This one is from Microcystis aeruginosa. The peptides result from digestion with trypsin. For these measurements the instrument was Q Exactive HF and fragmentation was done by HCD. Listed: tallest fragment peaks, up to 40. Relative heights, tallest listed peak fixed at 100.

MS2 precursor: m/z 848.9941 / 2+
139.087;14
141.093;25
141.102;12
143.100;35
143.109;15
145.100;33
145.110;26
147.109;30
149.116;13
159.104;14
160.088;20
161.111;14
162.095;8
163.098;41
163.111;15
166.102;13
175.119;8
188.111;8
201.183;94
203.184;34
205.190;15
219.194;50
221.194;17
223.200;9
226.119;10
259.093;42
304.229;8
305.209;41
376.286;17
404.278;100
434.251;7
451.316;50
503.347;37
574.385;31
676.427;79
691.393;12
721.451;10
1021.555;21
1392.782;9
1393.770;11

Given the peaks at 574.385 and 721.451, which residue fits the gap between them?
The peaks are 147.066 apart, matching phenylalanine (F) with residue mass 147.068.

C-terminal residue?
Lysine, written K.

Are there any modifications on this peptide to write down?
Yes, it bears an iTRAQ 8-plex tag on the N-terminus and an iTRAQ 8-plex tag on K10.

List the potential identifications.
[+304.2054]-VVAFGQDPQK[+304.2054]
Chance of being right: 0.99

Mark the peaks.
[(305.21, "intact tag"), (376.29, "a1"), (404.28, "b1"), (451.32, "y1"), (503.35, "b2"), (574.39, "b3"), (676.43, "y3"), (721.45, "b4"), (1021.56, "b7")]